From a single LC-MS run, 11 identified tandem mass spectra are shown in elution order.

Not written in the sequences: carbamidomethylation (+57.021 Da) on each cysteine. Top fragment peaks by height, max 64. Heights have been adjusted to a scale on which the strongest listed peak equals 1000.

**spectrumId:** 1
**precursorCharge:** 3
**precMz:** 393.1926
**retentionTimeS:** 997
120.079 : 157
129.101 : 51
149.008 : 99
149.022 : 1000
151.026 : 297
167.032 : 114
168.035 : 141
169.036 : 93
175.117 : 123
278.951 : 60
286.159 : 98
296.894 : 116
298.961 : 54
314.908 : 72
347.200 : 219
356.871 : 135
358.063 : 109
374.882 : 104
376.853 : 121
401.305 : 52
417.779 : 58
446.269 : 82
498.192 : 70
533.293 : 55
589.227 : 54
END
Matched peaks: 120.079 (imm(F)), 175.117 (y1), 347.200 (y3), 446.269 (y4), 498.192 (b5)
Best candidate: ASHSDFSVTAR - very likely
Monoisotopic mass: 1176.5523 Da | Intensity explained: 18% | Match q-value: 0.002 | Protein's organism: Arabidopsis thaliana | Neutral mass: 1176.556 Da

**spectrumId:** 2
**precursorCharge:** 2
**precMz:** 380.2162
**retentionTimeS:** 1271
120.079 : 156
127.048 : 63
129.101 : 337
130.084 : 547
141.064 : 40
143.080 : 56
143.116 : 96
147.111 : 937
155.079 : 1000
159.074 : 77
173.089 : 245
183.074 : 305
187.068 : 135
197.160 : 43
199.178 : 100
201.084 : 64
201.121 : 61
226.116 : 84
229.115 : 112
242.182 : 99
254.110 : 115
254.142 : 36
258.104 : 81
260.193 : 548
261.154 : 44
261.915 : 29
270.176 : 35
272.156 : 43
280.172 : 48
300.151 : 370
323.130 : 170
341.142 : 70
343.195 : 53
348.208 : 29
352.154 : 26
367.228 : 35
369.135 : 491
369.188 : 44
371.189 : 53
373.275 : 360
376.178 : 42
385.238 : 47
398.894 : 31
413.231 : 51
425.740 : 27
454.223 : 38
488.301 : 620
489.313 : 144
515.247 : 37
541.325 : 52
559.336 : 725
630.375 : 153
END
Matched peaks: 129.101 (y1-H2O), 130.084 (y1-NH3), 143.080 (AA internal), 147.111 (y1), 159.074 (AD-CO internal), 173.089 (a2), 183.074 (b2-H2O), 187.068 (AD internal), 201.084 (b2), 201.121 (DL-CO internal), 229.115 (DL internal), 242.182 (y2-H2O), 254.110 (b3-H2O), 258.104 (AAD internal), 260.193 (y2), 280.172 (y5²⁺), 300.151 (ADL internal), 369.135 (b4-H2O), 371.189 (AADL internal), 373.275 (y3), 413.231 (ADLI internal), 488.301 (y4), 541.325 (y5-H2O), 559.336 (y5), 630.375 (y6)
Best candidate: EAADLIK - near certain
Monoisotopic mass: 758.4174 Da | Intensity explained: 72% | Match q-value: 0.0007 | Neutral mass: 758.418 Da

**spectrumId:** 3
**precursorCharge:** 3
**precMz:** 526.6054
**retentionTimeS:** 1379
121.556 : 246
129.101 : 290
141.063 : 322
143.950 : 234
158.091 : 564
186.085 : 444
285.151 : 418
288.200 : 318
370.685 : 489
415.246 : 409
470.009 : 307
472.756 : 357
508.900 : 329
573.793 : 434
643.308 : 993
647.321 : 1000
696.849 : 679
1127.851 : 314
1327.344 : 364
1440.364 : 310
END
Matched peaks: 158.091 (a2), 186.085 (b2), 285.151 (b3), 288.200 (y2), 415.246 (y6²⁺), 472.756 (y7²⁺), 573.793 (y9²⁺), 647.321 (y10²⁺), 696.849 (y11²⁺)
Best candidate: NAVFSDDKRQELR - very likely
Monoisotopic mass: 1576.7958 Da | Intensity explained: 52% | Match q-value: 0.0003 | Neutral mass: 1576.794 Da

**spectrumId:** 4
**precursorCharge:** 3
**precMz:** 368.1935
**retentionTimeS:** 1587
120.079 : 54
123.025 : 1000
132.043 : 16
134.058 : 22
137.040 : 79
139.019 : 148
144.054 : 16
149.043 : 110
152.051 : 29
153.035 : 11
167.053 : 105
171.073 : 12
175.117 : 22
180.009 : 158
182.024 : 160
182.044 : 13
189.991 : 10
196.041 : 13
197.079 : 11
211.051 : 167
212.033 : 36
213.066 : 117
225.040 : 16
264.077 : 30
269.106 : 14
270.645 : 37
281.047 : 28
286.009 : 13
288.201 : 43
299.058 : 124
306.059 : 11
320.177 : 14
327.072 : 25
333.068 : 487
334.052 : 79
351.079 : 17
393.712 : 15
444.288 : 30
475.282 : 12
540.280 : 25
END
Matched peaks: 120.079 (imm(F)), 175.117 (y1), 270.645 (y4²⁺), 288.201 (y2), 320.177 (y5²⁺), 393.712 (y6²⁺), 540.280 (y4)
Best candidate: QSTFVHDLR - very likely
Monoisotopic mass: 1101.5567 Da | Intensity explained: 6% | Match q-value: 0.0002 | Neutral mass: 1101.559 Da

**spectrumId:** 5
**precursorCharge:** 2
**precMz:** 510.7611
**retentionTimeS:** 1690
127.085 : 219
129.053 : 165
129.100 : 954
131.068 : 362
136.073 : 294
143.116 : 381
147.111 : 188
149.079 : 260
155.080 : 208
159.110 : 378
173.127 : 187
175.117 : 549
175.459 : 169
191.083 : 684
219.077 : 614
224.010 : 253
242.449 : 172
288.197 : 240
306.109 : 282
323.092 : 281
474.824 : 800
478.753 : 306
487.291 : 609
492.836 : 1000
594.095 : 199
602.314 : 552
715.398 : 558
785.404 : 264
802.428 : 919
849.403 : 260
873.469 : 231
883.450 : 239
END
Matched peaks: 155.080 (b2-CH4SO), 175.117 (y1), 191.083 (a2), 219.077 (b2), 288.197 (y2), 306.109 (b3), 478.753 (precursor-CH4SO²⁺), 487.291 (y4), 602.314 (y5), 715.398 (y6), 785.404 (y7-NH3), 802.428 (y7), 873.469 (y8)
Best candidate: M(+15.99)ASIDAQLR - near certain
Monoisotopic mass: 1019.5070 Da | Intensity explained: 47% | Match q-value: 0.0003 | Neutral mass: 1019.508 Da

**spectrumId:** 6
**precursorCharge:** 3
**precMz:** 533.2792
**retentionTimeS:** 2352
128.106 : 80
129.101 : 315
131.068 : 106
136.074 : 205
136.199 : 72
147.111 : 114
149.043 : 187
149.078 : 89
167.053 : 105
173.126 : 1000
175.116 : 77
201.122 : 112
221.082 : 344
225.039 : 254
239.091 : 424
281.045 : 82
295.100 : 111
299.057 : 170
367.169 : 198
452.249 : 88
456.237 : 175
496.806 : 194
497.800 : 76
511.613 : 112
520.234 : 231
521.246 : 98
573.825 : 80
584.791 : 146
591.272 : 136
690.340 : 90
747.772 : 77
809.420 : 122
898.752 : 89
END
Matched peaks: 129.101 (y1-H2O), 147.111 (y1), 173.126 (a2), 201.122 (b2), 367.169 (TQH internal), 456.237 (y4-CH4SO), 520.234 (y4), 584.791 (y10²⁺), 591.272 (y5), 690.340 (y6), 809.420 (b7)
Best candidate: SITQHIEVVAPM(+15.99)EK - very likely
Monoisotopic mass: 1596.8181 Da | Intensity explained: 46% | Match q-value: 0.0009 | Neutral mass: 1596.816 Da

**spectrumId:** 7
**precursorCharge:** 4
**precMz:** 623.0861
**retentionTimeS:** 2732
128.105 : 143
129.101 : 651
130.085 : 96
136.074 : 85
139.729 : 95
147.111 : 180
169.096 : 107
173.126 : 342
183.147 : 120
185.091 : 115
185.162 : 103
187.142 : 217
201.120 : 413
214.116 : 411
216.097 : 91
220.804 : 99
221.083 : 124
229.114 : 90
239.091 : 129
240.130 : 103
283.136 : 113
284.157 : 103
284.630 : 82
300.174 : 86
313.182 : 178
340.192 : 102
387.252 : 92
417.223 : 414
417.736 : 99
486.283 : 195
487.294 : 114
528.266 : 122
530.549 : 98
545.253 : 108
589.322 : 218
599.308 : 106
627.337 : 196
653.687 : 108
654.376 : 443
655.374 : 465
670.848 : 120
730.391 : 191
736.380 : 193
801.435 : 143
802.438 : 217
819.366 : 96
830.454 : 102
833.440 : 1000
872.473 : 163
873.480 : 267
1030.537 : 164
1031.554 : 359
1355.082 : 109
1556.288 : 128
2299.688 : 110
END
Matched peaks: 129.101 (y1-H2O), 130.085 (y1-NH3), 147.111 (y1), 173.126 (a2), 201.120 (b2), 284.157 (b3-H2O), 313.182 (PSK internal), 417.223 (y7²⁺), 589.322 (y5), 627.337 (PSKSQV internal), 730.391 (y13²⁺), 736.380 (y6), 830.454 (b8), 833.440 (y7), 1030.537 (b10)
Best candidate: VTTIKSEAEAPSKSQVPFSNQLK - very likely
Monoisotopic mass: 2488.3173 Da | Intensity explained: 42% | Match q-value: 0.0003 | Neutral mass: 2488.315 Da

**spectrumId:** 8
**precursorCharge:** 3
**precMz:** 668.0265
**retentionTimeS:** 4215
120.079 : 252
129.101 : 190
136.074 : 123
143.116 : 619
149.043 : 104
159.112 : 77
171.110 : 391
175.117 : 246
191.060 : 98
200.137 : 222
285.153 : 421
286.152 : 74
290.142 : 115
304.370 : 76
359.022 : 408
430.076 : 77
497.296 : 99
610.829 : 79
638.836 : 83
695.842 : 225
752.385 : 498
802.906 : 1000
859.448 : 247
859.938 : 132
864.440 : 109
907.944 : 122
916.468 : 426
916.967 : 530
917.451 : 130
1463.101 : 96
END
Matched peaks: 143.116 (a2), 171.110 (b2), 175.117 (y1), 285.153 (b3), 290.142 (y2), 695.842 (y12²⁺), 752.385 (y13²⁺), 802.906 (y14²⁺), 859.448 (y15²⁺), 916.468 (y16²⁺), 916.967 (y16²⁺ M+1)
Best candidate: AVNITINSIGTELTREDR - very likely
Monoisotopic mass: 2001.0491 Da | Intensity explained: 65% | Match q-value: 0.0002 | Neutral mass: 2001.058 Da

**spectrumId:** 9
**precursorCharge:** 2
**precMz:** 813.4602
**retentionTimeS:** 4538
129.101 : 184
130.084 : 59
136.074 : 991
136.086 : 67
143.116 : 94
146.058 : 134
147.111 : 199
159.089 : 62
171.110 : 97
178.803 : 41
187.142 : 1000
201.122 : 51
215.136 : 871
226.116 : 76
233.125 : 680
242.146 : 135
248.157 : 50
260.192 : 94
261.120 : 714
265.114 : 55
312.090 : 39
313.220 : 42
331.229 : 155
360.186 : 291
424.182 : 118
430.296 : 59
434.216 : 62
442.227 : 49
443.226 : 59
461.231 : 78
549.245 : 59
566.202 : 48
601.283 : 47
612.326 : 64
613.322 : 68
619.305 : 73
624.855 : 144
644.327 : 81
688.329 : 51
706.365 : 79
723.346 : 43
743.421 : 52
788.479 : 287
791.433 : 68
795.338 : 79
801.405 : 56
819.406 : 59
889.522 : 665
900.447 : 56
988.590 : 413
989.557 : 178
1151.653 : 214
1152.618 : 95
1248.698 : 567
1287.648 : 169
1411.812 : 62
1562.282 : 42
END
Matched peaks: 129.101 (y1-H2O), 130.084 (y1-NH3), 136.074 (imm(Y)), 143.116 (VA-CO internal), 147.111 (y1), 171.110 (VA internal), 187.142 (a2), 201.122 (VT internal), 215.136 (b2), 233.125 (YP-CO internal), 260.192 (y2), 261.120 (YP internal), 313.220 (y3-H2O), 331.229 (y3), 360.186 (b3-H2O), 424.182 (YPY internal), 430.296 (y4), 461.231 (PYVT internal), 624.855 (y12²⁺), 788.479 (y8), 889.522 (y9), 988.590 (y10), 1151.653 (y11), 1248.698 (y12)
Best candidate: TLYPYVTGTSIVAIK - near certain
Monoisotopic mass: 1624.9076 Da | Intensity explained: 77% | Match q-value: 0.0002 | Protein's organism: Arabidopsis thaliana | Neutral mass: 1624.906 Da

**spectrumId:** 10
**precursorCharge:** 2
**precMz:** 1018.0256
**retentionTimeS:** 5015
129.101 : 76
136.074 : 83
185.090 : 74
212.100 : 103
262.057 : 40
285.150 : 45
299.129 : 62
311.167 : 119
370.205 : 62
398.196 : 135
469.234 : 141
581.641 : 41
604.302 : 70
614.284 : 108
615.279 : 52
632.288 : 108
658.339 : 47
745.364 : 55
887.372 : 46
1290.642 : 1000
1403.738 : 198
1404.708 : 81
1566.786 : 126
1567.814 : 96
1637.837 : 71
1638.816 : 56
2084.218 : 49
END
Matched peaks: 136.074 (imm(Y)), 185.090 (b2), 212.100 (PN internal), 285.150 (NVA internal), 299.129 (b3), 311.167 (PNV internal), 370.205 (a4), 398.196 (b4), 469.234 (b5), 604.302 (a6), 614.284 (b6-H2O), 615.279 (b6-NH3), 632.288 (b6), 745.364 (b7), 1290.642 (y12), 1403.738 (y13), 1566.786 (y14), 1637.837 (y15)
Best candidate: SPNVAYLPGGQSMLFALNR - very likely
Monoisotopic mass: 2034.0357 Da | Intensity explained: 83% | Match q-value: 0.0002 | Protein's organism: Arabidopsis thaliana | Neutral mass: 2034.037 Da

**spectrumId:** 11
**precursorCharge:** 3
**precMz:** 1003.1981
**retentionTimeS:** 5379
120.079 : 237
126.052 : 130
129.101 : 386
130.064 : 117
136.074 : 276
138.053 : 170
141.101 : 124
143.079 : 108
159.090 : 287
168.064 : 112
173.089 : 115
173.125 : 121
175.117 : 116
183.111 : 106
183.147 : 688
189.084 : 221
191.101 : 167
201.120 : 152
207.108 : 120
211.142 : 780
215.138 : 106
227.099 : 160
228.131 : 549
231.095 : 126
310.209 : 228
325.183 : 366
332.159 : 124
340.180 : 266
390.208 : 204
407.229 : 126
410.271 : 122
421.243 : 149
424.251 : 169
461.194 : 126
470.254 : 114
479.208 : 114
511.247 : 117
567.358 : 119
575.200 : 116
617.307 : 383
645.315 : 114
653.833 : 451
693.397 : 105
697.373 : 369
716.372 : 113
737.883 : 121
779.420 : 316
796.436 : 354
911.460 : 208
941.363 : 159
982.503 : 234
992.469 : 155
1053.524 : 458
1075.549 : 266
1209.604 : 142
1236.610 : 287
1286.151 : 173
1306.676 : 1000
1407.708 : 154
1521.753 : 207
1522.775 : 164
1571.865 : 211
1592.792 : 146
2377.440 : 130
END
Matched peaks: 136.074 (imm(Y)), 175.117 (y1), 228.131 (b2), 310.209 (PLV internal), 325.183 (b3), 340.180 (y6-H2O²⁺), 390.208 (y3), 421.243 (b4-NH3), 424.251 (NPLV internal), 479.208 (SLYD internal), 511.247 (PGVAAD internal), 645.315 (y13-NH3²⁺), 653.833 (y13²⁺), 693.397 (b7-H2O), 697.373 (y6), 779.420 (y7-NH3), 796.436 (y7), 911.460 (y8), 982.503 (y9), 992.469 (y19²⁺), 1053.524 (y10), 1209.604 (y12), 1306.676 (y13), 1407.708 (y14), 1521.753 (y15), 1592.792 (y16)
Best candidate: LNPLVSSLSLYDIANTPGVAADVGHINTR - very likely
Monoisotopic mass: 3006.5774 Da | Intensity explained: 49% | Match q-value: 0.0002 | Neutral mass: 3006.572 Da

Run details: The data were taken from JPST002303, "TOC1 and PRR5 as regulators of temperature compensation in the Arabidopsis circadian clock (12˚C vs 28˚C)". Derived from Arabidopsis thaliana. Digest: trypsin. Acquisition details: instrument Orbitrap Exploris 480, fragmentation HCD.